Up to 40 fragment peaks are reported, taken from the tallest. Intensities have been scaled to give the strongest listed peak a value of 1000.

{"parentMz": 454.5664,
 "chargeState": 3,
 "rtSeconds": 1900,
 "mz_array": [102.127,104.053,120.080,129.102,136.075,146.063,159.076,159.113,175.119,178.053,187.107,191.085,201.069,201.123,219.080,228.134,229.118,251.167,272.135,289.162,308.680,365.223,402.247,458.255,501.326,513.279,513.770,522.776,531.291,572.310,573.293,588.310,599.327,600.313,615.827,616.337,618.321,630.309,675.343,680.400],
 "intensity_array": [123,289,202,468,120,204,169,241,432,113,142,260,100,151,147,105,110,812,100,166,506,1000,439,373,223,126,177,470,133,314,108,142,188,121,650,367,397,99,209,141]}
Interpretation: MSVEADIN[Deamidated]GLRR [very high, 99%]
Mods: deamidation on N8
Chemical formula: C55H96N18O20S
Matched intensity: 62%
Cleavages seen: 8 of 11
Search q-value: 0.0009
Labelled peaks: 365.223: y6²⁺, 251.167: y4²⁺, 615.827: y11²⁺, 308.680: y5²⁺, 522.776: y9²⁺, 175.119: y1, 458.255: y8²⁺, 572.310: y10²⁺, 104.053: Imm-M, 191.085: a2, 159.113: internal SV-CO, 501.326: y4, 599.327: y5-NH3, 513.770: y9-H2O²⁺, 201.123: internal VE-CO, 219.080: b2, 187.107: internal SV, 229.118: internal VE, 201.069: b2-H2O

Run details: Source species: Mus musculus. The sample: material: keratinocytes; genotype: Cre-inducible TurboID-MAP3K1 transgenic. Protease used: trypsin. Spectra were acquired by HCD fragmentation; the instrument was Orbitrap Eclipse.